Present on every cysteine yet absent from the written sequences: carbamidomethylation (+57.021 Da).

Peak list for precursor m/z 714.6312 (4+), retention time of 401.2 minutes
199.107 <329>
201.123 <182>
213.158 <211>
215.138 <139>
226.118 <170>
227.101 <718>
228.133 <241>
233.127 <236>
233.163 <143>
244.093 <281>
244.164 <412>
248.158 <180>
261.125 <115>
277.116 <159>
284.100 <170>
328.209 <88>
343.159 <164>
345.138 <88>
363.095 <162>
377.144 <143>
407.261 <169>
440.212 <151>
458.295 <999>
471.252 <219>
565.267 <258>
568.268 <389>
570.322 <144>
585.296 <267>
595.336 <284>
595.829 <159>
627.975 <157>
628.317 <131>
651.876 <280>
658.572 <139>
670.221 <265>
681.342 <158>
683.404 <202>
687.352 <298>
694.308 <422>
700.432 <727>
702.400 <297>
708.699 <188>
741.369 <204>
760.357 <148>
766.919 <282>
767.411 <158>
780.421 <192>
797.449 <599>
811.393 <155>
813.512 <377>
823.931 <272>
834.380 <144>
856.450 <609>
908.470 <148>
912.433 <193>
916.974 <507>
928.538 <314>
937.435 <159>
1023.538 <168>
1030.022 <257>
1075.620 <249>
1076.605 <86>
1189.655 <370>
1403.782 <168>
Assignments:
  248.16 y2
  458.30 y4
  215.14 y6(3+)
  700.43 y7
  813.51 y8
  407.26 y8(2+)
  928.54 y9
  1075.62 y10
  1189.66 y11
  595.34 y11(2+)
  651.88 y12(2+)
  1403.78 y13
  702.40 y13(2+)
  766.92 y14(2+)
  823.93 y15(2+)
  916.97 y16(2+)
  1030.02 y18(2+)
  213.16 b2
  570.32 b5
  683.40 b6
  797.45 b7
  1023.54 b9
  908.47 y16-NH3(2+)
  780.42 b7-NH3
  199.11 internal PE-CO
  227.10 internal PE
  228.13 internal LN
  244.09 internal NE
  343.16 internal NDL
  345.14 internal NET
  377.14 internal NFD
  440.21 internal DLNP
  471.25 internal IKND
Possible peptides:
1) VIKNDLNPEWNETLNFDLGGKPLTK, high
Modifications: none
Chemical formula: C129H203N33O40
Precursor mass error: +3.2 ppm
Source protein: C2 domain-containing protein (TRIADDRAFT_58489, B3S2U9)
Protein positions: 17-41
Measured neutral mass: 2854.496 Da

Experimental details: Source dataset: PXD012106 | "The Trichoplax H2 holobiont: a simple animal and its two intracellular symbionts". The sample derives from Trichoplax sp. H2. Recorded for this sample: material: whole animals. Cleavage enzyme: trypsin. The fragmentation method was HCD, and the measurements were made on Q Exactive.